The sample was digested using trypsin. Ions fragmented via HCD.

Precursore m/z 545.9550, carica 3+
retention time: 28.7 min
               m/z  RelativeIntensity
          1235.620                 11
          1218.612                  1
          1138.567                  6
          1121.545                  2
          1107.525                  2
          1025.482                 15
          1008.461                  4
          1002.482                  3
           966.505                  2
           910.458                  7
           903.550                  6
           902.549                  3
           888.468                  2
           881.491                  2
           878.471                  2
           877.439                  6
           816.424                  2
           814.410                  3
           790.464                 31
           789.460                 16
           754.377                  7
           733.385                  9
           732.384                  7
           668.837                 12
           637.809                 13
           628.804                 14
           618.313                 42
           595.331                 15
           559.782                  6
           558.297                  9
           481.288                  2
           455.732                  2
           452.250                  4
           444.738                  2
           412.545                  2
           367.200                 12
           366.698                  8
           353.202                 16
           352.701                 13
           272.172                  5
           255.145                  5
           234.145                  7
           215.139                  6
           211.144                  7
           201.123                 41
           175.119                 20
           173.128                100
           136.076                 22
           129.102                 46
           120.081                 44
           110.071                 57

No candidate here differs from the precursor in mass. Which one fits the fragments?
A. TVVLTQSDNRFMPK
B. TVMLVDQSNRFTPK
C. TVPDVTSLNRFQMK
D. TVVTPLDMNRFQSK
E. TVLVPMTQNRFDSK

TVVTPLDMNRFQSK, candidate D.

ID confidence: 99%
Peaks accounted for:
- Imm-F, 120.081
- y1-H2O, 129.102
- a2, 173.128
- b2, 201.123
- int PL, 211.144
- y2, 234.145
- y7²⁺, 455.732
- y10²⁺, 618.313
- y11²⁺, 668.837
- y7, 910.458
- y8-NH3, 1008.461
- y8, 1025.482
- y9-NH3, 1121.545
- y9, 1138.567
- y10, 1235.620